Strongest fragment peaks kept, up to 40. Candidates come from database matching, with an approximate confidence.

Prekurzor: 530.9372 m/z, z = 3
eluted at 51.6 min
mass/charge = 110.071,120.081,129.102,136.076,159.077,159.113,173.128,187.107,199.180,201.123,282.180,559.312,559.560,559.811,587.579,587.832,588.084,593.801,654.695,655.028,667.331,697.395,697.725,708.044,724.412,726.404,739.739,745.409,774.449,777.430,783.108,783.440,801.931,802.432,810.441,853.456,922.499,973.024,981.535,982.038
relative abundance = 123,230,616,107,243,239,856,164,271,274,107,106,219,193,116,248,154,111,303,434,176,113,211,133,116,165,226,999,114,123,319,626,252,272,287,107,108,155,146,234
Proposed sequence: TGVFTTMEKAGAHLQ, probability 0.90
Modified residues: none; Chemical formula: C69H111N19O22S; Monoisotopic mass: 1589.7872 Da; Precursor error: +1.6 ppm; Backbone bonds with an ion: 5 of 14; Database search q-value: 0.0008; Protein: Glyceraldehyde-3-phosphate dehydrogenase (GAPDH, P04406); Location: 99-113; Species: Homo sapiens; Order not shown by the fragments: T1-G2, T5-M7, K9-Q15
Labelled peaks: y7 (724.412); y8 (853.456); y11++ (593.801); y12++ (667.331); b2 (159.077); imm(H) (110.071); imm(F) (120.081)

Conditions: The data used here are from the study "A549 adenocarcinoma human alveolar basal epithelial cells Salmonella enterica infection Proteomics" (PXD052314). The study covers Escherichia coli and Homo sapiens. The study asks whether proteasome-derived peptides act as antimicrobial defense peptides and how proteasome composition changes during bacterial infection. A549 lung epithelial cells were infected with Salmonella enterica for 1 or 4 hours in triplicate and analysed by whole-cell shotgun proteomics, peptidomics of proteasome-derived peptides (MAPP) and proteasome pull-down proteomics. Sample conditions: strain: A549; material: cells. No protease was used to prepare these peptides. Acquisition details: instrument Orbitrap Exploris 480, fragmentation HCD.